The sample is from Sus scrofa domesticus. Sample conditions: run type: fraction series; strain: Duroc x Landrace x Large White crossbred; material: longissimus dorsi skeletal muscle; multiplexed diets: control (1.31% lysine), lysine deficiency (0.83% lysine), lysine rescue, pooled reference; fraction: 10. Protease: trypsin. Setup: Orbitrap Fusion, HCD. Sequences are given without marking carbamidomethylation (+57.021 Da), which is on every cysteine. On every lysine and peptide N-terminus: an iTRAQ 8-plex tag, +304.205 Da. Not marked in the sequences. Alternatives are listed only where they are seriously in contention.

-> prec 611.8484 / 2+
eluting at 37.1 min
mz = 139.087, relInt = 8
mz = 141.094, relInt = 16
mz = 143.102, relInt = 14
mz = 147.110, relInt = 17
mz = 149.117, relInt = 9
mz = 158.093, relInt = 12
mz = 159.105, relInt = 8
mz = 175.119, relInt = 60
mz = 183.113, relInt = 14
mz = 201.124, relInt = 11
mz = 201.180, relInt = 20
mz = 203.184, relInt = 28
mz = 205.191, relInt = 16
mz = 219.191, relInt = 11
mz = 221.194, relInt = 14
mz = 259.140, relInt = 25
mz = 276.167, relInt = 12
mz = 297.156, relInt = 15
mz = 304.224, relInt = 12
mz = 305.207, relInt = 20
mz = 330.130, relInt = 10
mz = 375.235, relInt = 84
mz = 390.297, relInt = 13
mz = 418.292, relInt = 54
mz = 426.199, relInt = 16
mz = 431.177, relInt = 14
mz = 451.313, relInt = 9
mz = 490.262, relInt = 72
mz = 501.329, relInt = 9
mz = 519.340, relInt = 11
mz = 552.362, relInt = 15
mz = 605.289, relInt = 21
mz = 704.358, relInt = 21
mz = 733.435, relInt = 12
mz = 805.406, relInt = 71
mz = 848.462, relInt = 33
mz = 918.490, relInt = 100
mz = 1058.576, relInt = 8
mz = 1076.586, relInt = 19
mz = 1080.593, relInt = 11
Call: ITVDDVTR (confidence 0.99)
Modified residues: only the fixed ones
Elemental formula: C45[13C]7H91N14[15N]O18
Precursor mass error: -4.0 ppm
Matched intensity: 52%
Precursor neutral mass: 1221.682 Da
Order not fixed by the main ion series: none
Fragment assignments: 158.093 = y1-NH3+ | 175.119 = y1+ | 183.113 = int. TV-H2O | 201.124 = int. TV | 259.140 = y2-NH3+ | 276.167 = y2+ | 330.130 = int. VDD | 375.235 = y3+ | 431.177 = int. TVDD | 490.262 = y4+ | 501.329 = b2-H2O+ | 519.340 = b2+ | 605.289 = y5+ | 704.358 = y6+ | 733.435 = b4+ | 805.406 = y7+ | 848.462 = b5+